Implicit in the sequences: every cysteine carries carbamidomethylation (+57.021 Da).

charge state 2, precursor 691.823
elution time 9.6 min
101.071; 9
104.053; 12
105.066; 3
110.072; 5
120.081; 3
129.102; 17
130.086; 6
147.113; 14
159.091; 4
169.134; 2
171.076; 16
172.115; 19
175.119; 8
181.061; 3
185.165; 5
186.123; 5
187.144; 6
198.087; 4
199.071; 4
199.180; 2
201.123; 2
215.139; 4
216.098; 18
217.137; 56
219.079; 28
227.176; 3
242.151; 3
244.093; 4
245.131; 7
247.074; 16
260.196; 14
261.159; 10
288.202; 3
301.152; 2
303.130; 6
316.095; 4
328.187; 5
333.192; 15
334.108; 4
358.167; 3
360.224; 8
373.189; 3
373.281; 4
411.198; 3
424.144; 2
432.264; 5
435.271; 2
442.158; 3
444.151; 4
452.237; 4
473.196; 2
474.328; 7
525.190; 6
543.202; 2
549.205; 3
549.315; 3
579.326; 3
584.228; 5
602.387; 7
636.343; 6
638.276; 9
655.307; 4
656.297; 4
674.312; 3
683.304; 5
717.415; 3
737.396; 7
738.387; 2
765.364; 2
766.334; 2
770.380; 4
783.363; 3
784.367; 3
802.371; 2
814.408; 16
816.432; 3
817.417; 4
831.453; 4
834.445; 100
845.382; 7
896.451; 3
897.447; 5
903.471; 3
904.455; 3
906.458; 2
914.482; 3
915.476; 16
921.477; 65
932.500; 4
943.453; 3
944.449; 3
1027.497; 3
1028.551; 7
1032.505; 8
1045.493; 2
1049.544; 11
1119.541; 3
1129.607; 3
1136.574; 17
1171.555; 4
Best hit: DMSQSPTSNFIR 0.99
PTMs: none
Molecular formula: C57H91N17O21S
Calculated monoisotopic mass: 1381.6296 Da
Share of listed intensity explained: 47%
Bond coverage: 10 of 11
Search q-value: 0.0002
Precursor neutral mass: 1381.631 Da
Order not fixed by the main ion series: D1-M2
Ion assignments: 175.119 y1; 288.202 y2; 435.271 y3; 549.315 y4; 636.343 y5; 737.396 y6; 834.445 y7; 921.477 y8; 1049.544 y9; 1136.574 y10; 247.074 b2; 334.108 b3; 549.205 b5; 816.432 y7-18; 817.417 y7-17; 903.471 y8-18; 904.455 y8-17; 452.237 y8-18^2; 1032.505 y9-17; 1119.541 y10-17; 316.095 b3-18; 444.151 b4-18; 219.079 a2; 683.304 prec-17^2; 198.087 int SQ-18; 216.098 int SQ; 261.159 int FI; 303.130 int SQS; 101.071 Imm-Q; 104.053 Imm-M; 120.081 Imm-F

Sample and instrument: The protease used was trypsin. Measurements were performed with Orbitrap Fusion Lumos as the instrument.